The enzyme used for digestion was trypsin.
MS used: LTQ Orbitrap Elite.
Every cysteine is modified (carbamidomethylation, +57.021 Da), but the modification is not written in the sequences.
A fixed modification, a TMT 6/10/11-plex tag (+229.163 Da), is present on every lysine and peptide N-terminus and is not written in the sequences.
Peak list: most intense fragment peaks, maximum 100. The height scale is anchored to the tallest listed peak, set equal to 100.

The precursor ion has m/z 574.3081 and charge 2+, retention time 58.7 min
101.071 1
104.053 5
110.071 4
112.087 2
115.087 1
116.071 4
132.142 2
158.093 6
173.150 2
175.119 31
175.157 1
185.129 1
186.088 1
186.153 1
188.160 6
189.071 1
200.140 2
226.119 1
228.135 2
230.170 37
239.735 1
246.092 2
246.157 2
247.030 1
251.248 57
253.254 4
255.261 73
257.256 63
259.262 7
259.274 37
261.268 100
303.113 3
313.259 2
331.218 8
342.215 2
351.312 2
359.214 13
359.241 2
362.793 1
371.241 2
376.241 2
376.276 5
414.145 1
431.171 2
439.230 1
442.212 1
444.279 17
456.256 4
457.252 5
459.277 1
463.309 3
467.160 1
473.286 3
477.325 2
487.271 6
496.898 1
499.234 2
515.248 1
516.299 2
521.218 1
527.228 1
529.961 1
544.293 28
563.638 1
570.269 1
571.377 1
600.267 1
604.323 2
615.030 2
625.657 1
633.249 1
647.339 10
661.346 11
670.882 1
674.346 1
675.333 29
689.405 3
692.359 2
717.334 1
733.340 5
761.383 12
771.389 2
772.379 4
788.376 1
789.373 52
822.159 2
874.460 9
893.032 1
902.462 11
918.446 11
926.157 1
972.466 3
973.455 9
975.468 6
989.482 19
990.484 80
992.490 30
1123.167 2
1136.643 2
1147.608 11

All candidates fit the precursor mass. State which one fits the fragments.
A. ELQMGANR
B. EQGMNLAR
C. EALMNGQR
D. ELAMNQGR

EQGMNLAR, listed as B. Tally of matched b and y ions: 2 for A, 12 for B, 2 for C and 2 for D.

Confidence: almost certain, 99%
Peaks accounted for: 789.373 is b5, 230.170 is whole tag, 175.119 is y1, 675.333 is b4, 544.293 is b3, 359.214 is b1, 761.383 is a5, 661.346 is y6, 902.462 is b6, 1147.608 is p, 647.339 is a4, 874.460 is a6, 331.218 is a1, 158.093 is y1-NH3, 487.271 is b2, 104.053 is Imm-M, 456.256 is y4-NH3, 772.379 is y7-NH3, 303.113 is internal GMN, 473.286 is y4, 359.241 is y3, 246.157 is y2, 112.087 is Imm-R-NH3, 342.215 is y3-NH3, 431.171 is internal QGMN, 604.323 is y5, 516.299 is a3, 459.277 is a2, 101.071 is Imm-Q